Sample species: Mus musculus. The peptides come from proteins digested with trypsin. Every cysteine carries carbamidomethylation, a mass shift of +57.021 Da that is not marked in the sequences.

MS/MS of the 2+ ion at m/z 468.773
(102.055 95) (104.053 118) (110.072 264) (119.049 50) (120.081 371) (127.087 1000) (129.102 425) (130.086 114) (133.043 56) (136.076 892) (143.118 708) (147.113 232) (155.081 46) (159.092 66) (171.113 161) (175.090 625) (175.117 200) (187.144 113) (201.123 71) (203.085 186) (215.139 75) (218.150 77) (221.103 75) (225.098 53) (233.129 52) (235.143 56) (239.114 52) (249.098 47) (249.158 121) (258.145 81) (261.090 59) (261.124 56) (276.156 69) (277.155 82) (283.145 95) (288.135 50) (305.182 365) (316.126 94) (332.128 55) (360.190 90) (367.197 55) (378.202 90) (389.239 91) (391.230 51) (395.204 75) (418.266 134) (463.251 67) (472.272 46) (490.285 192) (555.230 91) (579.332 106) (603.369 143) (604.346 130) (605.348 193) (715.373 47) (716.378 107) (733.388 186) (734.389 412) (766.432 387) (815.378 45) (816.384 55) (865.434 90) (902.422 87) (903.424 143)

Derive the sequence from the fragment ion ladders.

The precursor has m/z 468.773 and charge 2+, which gives a neutral mass of 935.531 Da.

The y ions, taken from the C-terminus, build up from water plus a proton (19.018):
y1 147.113: +128.095 = K
y2 276.156: +129.043 = E
y3 389.239: +113.083 = L/I
y4 490.285: +101.046 = T
y5 603.369: +113.084 = L/I
y6 766.432: +163.063 = Y
Difference between MH+ and the last y ion: 170.11 = a gap that may be A + V, or G + L/I (this step gives no order)

That gives {170.11}YLTLEK; these steps do not settle the rest. L stands for leucine or isoleucine, which have the same mass.

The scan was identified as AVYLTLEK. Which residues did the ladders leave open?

The gap of 170.11 is AV, calculated 170.106.
Peptide mass: 935.533 Da (calculated).

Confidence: high
Identified fragments:
102.055: immonium E
129.102: y1-H2O+
130.086: y1-NH3+
136.076: immonium Y
143.118: a2+
147.113: y1+
171.113: b2+
258.145: y2-H2O+
276.156: y2+
360.190: internal YLT-H2O
378.202: internal YLT
389.239: y3+
472.272: y4-H2O+
490.285: y4+
603.369: y5+
766.432: y6+